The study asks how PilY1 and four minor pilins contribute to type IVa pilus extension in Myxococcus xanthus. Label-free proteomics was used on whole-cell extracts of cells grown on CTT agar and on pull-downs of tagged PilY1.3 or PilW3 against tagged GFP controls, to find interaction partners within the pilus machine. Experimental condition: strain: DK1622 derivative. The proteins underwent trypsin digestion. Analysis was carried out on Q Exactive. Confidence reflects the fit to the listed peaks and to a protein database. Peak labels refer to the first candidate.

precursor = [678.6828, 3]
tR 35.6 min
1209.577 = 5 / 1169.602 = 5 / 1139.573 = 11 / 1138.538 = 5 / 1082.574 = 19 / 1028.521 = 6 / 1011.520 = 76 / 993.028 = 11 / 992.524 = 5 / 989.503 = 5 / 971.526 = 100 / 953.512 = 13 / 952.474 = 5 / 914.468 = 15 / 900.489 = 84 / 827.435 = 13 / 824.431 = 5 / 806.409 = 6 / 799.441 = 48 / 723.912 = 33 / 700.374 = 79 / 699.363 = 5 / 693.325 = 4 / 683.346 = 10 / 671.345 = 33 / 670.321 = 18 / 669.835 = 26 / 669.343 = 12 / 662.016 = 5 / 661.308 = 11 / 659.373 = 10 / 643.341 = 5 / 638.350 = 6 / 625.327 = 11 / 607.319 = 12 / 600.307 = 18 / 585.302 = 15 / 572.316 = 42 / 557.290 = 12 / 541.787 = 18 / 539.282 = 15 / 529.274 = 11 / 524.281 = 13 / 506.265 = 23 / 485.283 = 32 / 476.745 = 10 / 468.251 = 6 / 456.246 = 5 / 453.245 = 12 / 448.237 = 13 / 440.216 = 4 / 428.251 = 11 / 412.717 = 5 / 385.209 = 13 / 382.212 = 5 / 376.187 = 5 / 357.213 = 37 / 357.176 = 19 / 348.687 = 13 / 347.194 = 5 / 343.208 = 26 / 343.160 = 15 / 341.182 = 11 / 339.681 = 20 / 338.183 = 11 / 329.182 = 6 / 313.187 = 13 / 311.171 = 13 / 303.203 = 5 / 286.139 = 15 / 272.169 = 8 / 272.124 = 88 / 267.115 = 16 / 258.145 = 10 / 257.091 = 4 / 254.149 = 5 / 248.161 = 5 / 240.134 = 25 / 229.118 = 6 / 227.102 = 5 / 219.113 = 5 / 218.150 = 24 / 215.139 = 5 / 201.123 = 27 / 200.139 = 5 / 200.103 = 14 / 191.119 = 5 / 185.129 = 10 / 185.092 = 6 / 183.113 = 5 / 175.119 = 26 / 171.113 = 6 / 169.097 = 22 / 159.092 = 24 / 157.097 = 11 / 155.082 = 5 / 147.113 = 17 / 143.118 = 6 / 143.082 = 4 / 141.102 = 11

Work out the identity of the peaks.
y1 +R at 175.119, y2 +P at 272.169, y3 +A at 343.208, y5 +AD at 529.274, y6 +A at 600.307, y7 +A at 671.345, y9 +GV at 827.435, y10 +S at 914.468, y11 +P at 1011.520, y11(2+) at 506.265, y12 +A at 1082.574, y12(2+) at 541.787, y13 +G at 1139.573, y15(2+) +QA at 669.835, b2 +PA at 169.097, b3 +A at 240.134, b4 +A at 311.171, b5 +A at 382.212, b6 +A at 453.245, b7 +A at 524.281, b8 +T at 625.327, b10 +AQ at 824.431, b12 +AG at 952.474, b8-18 at 607.319, b10-18 at 806.409, a2 at 141.102, internal AGA at 200.103, internal VAAA at 313.187, internal PSGV at 341.182

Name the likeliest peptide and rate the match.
{"PAAAAAATAQAGAPSGVAAADAPR": "99%"}

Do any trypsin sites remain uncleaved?
None.

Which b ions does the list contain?
b2, b3, b4, b5, b6, b7, b8, b10 and b12.